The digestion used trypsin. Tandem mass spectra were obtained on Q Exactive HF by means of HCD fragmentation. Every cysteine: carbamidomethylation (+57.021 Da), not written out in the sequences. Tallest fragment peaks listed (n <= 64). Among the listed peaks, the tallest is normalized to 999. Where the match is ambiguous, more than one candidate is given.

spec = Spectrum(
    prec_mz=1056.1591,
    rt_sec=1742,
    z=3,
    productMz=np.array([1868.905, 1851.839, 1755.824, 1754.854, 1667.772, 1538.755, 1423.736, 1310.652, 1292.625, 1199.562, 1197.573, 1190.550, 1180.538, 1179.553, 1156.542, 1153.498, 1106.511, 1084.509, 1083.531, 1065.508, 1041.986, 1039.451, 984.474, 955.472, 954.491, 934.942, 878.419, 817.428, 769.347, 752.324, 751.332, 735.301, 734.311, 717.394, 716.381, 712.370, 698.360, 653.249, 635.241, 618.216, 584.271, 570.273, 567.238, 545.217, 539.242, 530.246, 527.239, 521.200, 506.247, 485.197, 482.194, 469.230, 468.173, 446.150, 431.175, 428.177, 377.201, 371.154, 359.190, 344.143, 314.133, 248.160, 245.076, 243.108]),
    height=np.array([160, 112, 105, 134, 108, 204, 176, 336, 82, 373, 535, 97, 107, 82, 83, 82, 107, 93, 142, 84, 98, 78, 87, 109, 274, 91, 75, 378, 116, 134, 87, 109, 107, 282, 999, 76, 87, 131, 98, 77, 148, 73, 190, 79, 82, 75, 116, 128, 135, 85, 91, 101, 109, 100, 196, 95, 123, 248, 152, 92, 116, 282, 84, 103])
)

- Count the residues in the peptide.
  29 residues in total.

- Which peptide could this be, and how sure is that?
  GQGPTDNVSVEDVNSEDIINEHTPLEETK (very strong)

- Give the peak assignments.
  b3+ 243.108, internal-ED 245.076, y2+ 248.160, internal-PTD 314.133, internal-VED 344.143, y3-H2O+ 359.190, internal-GPTD 371.154, y3+ 377.201, internal-PTDN 428.177, internal-SVED 431.175, internal-NSED 446.150, y8-NH3++ 469.230, internal-NEHT 482.194, y4+ 506.247, internal-PLEET 570.273, b7-NH3+ 653.249, y6-H2O+ 698.360, y12++ 712.370, y6+ 716.381, b8-H2O+ 751.332, b8-NH3+ 752.324, b8+ 769.347, y7+ 817.428, y16++ 934.942, y8+ 954.491, y17++ 984.474, y18++ 1041.986, y9-H2O+ 1065.508, y9+ 1083.531, y19++ 1106.511, y10-H2O+ 1179.553, y10-NH3+ 1180.538, y21-H2O++ 1190.550, y10+ 1197.573, y21++ 1199.562, y11-H2O+ 1292.625, y11+ 1310.652, y12+ 1423.736, y13+ 1538.755, y15+ 1754.854, y16-NH3+ 1851.839, y16+ 1868.905

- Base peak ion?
  m/z 716.381 is y6+: the last 6 residues (PLEETK), charge 1+.

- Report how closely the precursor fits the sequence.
  m/z (calc) = 1056.1601; error = -1.0 ppm.

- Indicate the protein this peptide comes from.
  Antigen 332, DBL-like protein (PF3D7_1149000, Q8IHN4), residues 1795 to 1823.